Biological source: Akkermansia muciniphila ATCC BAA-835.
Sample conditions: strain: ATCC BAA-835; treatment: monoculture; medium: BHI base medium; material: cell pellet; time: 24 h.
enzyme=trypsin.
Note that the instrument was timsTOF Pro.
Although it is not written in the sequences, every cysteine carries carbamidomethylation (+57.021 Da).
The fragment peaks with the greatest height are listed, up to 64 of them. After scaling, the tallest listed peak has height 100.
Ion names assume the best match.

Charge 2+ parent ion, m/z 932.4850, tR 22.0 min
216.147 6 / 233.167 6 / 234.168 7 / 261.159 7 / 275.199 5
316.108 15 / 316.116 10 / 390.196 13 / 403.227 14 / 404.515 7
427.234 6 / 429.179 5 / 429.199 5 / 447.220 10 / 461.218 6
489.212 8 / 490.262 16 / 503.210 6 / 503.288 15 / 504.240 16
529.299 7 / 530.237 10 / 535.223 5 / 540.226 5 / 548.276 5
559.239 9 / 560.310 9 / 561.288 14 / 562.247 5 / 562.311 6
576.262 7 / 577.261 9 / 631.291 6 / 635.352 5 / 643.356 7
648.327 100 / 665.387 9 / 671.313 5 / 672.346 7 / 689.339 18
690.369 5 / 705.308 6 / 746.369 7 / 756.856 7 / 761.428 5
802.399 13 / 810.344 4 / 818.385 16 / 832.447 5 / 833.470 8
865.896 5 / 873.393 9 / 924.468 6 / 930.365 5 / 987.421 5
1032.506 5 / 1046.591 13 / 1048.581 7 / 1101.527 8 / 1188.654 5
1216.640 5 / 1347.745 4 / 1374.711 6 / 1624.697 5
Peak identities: 403.227: y3, 490.262: y4, 561.288: y5, 648.327: y6, 761.428: y7, 832.447: y8, 1046.591: y10, 802.399: y15^2, 261.159: b2, 503.288: b4, 560.310: b5, 689.339: b6, 818.385: b7, 1032.506: b9, 1216.640: b11, 1374.711: b13, 631.291: y6-17, 672.346: y13-18^2, 233.167: a2, 429.199: int(LEGE), 447.220: int(FLEG)
Possible sequences:
* IFLEGEELTALSASEVR, 99%
Theoretical neutral mass: 1862.9626 Da | Error: -3.8 ppm | Share of listed intensity explained: 49% | Precursor neutral mass: 1862.955 Da